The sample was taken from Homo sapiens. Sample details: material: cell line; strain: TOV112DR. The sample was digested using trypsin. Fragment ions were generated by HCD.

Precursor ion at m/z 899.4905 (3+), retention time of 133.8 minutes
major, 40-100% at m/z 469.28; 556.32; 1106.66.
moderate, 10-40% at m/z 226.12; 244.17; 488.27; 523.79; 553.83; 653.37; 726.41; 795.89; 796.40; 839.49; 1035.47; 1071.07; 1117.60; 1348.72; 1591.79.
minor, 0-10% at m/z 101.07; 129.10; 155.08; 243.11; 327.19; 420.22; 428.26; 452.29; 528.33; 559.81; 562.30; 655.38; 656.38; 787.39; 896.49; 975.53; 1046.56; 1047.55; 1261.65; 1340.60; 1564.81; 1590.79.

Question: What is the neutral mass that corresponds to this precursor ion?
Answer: 2695.450 Da, which is the difference m/z − 1.00728 multiplied by 3.

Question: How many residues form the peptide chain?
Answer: It has 27 residues.

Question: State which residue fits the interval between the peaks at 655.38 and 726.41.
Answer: Difference 71.03, in line with alanine (A) (residue mass 71.04).

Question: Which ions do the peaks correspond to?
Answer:
| m/z | ion |
|---|---|
| 244.17 | y(2) +PK |
| 469.28 | y(4) +PQ |
| 655.38 | y(6) +SV |
| 726.41 | y(7) +A |
| 839.49 | y(8) +L |
| 1106.66 | y(11) +PGL |
| 553.83 | y(11)^2 |
| 1071.07 | y(22)^2 |
| 428.26 | b(4) |
| 556.32 | b(5) +Q |
| 653.37 | b(6) +P |
| 327.19 | b(6)^2 |
| 975.53 | b(9) +PPQ |
| 488.27 | b(9)^2 |
| 1046.56 | b(10) +A |
| 523.79 | b(10)^2 |
| 1117.60 | b(11) +A |
| 1261.65 | b(13) +GS |
| 1590.79 | b(16) +SNQ |
| 795.89 | b(16)^2 |
| 129.10 | y(1)-H2O |
| 787.39 | b(16)-NH3^2 |
| 1348.72 | precursor^2 |
| 155.08 | int. PG |
| 226.12 | int. QP |
| 243.11 | int. NQ |
| 420.22 | int. QPPP |
| 452.29 | int. PGLLA |
| 562.30 | int. PPPQAA |
| 101.07 | Q immonium |

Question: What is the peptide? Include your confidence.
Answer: RATVQPPPQAAGSSNQPGLLASVPQPK
Estimated probability: 99%

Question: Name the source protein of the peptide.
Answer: AP2-associated protein kinase 1 (AAK1, Q2M2I8), residues 393 to 419.

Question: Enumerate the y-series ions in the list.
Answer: y2, y4, y6, y7, y8, y11 and y22.

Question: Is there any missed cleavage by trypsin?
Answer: 1 skipped, after R1.